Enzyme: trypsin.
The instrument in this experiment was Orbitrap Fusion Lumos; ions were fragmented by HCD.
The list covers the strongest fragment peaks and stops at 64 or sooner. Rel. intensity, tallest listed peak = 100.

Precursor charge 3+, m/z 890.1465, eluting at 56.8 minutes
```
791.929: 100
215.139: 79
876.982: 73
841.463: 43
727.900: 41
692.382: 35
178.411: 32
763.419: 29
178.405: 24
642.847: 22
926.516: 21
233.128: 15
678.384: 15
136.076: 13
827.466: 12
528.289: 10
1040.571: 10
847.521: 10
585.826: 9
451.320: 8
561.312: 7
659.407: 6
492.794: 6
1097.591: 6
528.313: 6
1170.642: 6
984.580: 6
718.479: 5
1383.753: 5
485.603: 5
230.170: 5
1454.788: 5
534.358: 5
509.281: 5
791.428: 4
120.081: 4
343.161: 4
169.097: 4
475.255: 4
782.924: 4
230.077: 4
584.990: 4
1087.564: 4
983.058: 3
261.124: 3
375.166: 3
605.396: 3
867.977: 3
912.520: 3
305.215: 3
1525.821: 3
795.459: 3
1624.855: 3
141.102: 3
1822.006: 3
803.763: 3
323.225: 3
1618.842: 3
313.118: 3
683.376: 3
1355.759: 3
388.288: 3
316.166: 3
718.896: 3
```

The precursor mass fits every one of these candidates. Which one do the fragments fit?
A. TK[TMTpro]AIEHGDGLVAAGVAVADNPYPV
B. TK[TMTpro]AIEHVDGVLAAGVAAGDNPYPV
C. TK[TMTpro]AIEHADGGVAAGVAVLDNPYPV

C, peptide TK[TMTpro]AIEHADGGVAAGVAVLDNPYPV. The matched b and y ions number 11 for A, 11 for B and 25 for C.

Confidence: firm
Interpreted peaks: imm(Y) at 136.076, y2 at 215.139, internal-DN at 230.077, internal-PY-CO at 233.128, internal-PY at 261.124, cleaved tag at 305.215, internal-LDN at 343.161, internal-NPY at 375.166, y4 at 475.255, b6^2 at 492.794, b7^2 at 528.313, b2 at 534.358, b8^2 at 585.826, b3 at 605.396, b10^2 at 642.847, b11-H2O^2 at 683.376, b11^2 at 692.382, b4 at 718.479, b12-H2O^2 at 718.896, b12^2 at 727.900, b13^2 at 763.419, b14-H2O^2 at 782.924, b14^2 at 791.929, b15^2 at 841.463, b5 at 847.521, b16-H2O^2 at 867.977, b16^2 at 876.982, b17^2 at 926.516, b18^2 at 983.058, b6 at 984.580, b19^2 at 1040.571, b20^2 at 1097.591, b8 at 1170.642, a11 at 1355.759, b11 at 1383.753, b12 at 1454.788, b13 at 1525.821